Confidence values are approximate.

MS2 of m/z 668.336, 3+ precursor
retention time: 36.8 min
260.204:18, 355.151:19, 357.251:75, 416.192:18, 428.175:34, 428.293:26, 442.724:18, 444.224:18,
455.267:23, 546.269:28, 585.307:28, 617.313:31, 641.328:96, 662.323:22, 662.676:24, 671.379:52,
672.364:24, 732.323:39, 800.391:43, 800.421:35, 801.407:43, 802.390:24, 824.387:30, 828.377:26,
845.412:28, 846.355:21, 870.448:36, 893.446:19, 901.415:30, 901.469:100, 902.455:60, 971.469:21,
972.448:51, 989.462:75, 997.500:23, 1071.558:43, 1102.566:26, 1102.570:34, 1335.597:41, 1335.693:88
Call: IFNNGADLSGITEENAPLK
Estimated confidence: firm
Modifications: none
Elemental formula: C87H139N23O31
Theoretical neutral mass: 2002.0007 Da
Observed mass: 2001.986 Da
Residues whose order the peaks leave open: I1-G5, E14-N15, P17-K19
Peaks accounted for: 357.251 -> y3, 428.293 -> y4, 442.724 -> y8-NH3^2+, 546.269 -> b5, 617.313 -> b6, 662.676 -> precursor-NH3^3+, 671.379 -> y6, 732.323 -> b7, 800.421 -> y7, 828.377 -> b8-NH3, 845.412 -> b8, 901.469 -> y8, 971.469 -> b10-H2O, 972.448 -> b10-NH3, 989.462 -> b10, 1071.558 -> y10, 1102.566 -> b11

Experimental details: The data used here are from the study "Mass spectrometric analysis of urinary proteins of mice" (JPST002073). The analysed material came from Mus musculus. Sample conditions: material: urine. Proteins were proteolysed with trypsin. The experiment used TripleTOF 5600 as its mass spectrometer.